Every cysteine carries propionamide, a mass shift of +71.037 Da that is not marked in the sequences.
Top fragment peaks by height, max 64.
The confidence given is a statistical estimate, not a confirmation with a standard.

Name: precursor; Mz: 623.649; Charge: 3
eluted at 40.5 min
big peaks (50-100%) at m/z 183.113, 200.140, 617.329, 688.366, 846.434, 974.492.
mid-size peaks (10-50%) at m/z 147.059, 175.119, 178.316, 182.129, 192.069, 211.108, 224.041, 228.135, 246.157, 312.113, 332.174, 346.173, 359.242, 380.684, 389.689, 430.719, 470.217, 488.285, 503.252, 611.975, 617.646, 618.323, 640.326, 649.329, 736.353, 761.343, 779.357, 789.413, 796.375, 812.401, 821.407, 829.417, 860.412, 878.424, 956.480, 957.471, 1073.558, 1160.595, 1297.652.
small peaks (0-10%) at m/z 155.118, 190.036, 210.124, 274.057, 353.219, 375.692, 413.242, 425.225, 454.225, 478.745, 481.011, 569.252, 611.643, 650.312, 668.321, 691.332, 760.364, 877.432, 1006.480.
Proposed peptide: QVGLCHSVQGTAEELAR
Posterior probability: 99%
PTMs: only the fixed ones | Chemical formula: C77H129N25O27S | Calculated monoisotopic mass: 1867.9210 Da | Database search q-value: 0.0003 | Order not fixed by the main ion series: Q1-V2, G3-L4
Explained peaks: 175.119 [y1 +R] | 246.157 [y2 +A] | 359.242 [y3 +L] | 488.285 [y4 +E] | 617.329 [y5 +E] | 688.366 [y6 +A] | 789.413 [y7 +T] | 846.434 [y8 +G] | 974.492 [y9 +Q] | 1073.558 [y10 +V] | 1160.595 [y11 +S] | 1297.652 [y12 +H] | 649.329 [y12++] | 736.353 [y13++ +C] | 821.407 [y15++ +GL] | 228.135 [b2 +QV] | 796.375 [b7] | 691.332 [b13++] | 812.401 [b15++ +EL] | 956.480 [y9-H2O] | 957.471 [y9-NH3] | 478.745 [y9-H2O++] | 640.326 [y12-H2O++] | 210.124 [b2-H2O] | 211.108 [b2-NH3] | 346.173 [b6-H2O++] | 779.357 [b7-NH3] | 389.689 [b7-H2O++] | 877.432 [b8-H2O] | 878.424 [b8-NH3] | 1006.480 [b9-NH3] | 503.252 [b9-H2O++] | 200.140 [a2] | 617.646 [prec-H2O+++] | 312.113 [internal-CH]

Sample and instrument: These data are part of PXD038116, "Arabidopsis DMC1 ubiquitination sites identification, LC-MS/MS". Experimental condition: organism: Arabidopsis thaliana; material: recombinant DMC1 protein purified from Escherichia coli; treatment: in vitro ubiquitination assay. The proteins had been digested by trypsin. MS instrument: Orbitrap Fusion Lumos.